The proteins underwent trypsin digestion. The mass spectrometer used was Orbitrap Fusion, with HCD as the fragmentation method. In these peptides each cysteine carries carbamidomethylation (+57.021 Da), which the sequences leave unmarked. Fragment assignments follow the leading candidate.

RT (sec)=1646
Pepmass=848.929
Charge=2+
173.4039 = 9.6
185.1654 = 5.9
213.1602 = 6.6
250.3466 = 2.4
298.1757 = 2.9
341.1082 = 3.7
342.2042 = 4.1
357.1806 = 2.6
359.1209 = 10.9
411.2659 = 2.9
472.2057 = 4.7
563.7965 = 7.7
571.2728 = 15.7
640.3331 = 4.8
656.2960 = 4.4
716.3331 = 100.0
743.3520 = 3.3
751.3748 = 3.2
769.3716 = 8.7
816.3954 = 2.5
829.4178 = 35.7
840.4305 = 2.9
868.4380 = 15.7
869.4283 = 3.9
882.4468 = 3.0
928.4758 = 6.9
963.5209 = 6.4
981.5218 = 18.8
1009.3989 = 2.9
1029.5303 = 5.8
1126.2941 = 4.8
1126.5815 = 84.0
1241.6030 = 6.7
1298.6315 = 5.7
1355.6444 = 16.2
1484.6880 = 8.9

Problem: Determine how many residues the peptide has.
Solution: Residues: 17.

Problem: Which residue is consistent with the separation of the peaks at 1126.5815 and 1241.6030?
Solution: Here the gap is 115.0215, a match for aspartate (D) with its residue mass of 115.0269.

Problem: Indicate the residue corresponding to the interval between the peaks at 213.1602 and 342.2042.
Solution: The separation is 129.0440, consistent with glutamate (E) at residue mass 129.0426.

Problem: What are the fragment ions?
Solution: 716.3331: y7, 829.4178: y8, 928.4758: y9, 1029.5303: y10, 1126.5815: y11, 563.7965: y11(2+), 1241.6030: y12, 1298.6315: y13, 1355.6444: y14, 1484.6880: y15, 213.1602: b2, 342.2042: b3, 571.2728: b6, 769.3716: b8, 868.4380: b9, 981.5218: b10, 751.3748: b8-H2O, 963.5209: b10-H2O, 185.1654: a2, 298.1757: int. PTV, 359.1209: int. EGGD

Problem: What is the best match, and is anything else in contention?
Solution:
1. VLEGGDPTVIPNSEGGR [secure]

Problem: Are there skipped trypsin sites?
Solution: No missed cleavages.

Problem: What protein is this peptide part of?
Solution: Chaperone protein DnaK (dnaK, A0A0D8FY77), residues 18 to 34.